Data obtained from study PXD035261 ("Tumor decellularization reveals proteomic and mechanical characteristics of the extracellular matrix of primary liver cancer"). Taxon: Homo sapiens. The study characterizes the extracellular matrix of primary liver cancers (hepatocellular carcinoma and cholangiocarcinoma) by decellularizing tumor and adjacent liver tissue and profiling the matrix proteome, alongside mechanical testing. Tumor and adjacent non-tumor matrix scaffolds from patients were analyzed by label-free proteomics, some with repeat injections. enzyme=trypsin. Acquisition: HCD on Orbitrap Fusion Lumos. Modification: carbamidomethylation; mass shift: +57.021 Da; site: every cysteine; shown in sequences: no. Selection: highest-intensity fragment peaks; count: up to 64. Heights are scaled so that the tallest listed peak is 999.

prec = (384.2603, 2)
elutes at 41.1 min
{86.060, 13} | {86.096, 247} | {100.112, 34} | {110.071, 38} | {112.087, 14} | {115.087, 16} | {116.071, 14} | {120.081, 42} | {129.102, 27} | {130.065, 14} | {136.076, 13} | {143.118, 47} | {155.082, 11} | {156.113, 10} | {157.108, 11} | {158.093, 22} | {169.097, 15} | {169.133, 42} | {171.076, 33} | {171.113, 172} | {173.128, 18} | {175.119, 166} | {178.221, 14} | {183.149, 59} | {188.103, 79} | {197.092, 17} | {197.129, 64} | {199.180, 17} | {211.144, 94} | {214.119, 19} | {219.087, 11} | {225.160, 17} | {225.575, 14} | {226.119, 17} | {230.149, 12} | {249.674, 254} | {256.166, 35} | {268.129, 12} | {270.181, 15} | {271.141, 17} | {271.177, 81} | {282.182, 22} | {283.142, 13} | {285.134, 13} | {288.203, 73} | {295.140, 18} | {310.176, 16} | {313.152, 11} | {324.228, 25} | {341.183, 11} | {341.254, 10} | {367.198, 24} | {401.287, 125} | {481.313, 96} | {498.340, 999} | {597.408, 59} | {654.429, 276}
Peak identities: {"498.340": "y4", "654.429": "y6", "249.674": "y4(2+)", "86.096": "Imm-L/I", "171.113": "b2", "175.119": "y1", "401.287": "y3", "481.313": "y4-NH3", "211.144": "internal PL", "271.177": "y2-NH3", "288.203": "y2", "197.129": "internal VP", "597.408": "y5", "183.149": "internal PL-CO", "143.118": "a2", "169.133": "internal VP-CO", "324.228": "internal PLI", "158.093": "y1-NH3", "270.181": "b3", "112.087": "Imm-R-NH3", "157.108": "y1-H2O"}
Putative peptide: LGVPLIR [99%]
PTMs: none | Molecular formula: C36H66N10O8 | Theoretical neutral mass: 766.5065 Da | Share of listed intensity explained: 80% | From protein: Beta-1,3-N-acetylglucosaminyltransferase lunatic fringe (LFNG, Q8NES3) | Residues: 301-307 | Measured neutral mass: 766.506 Da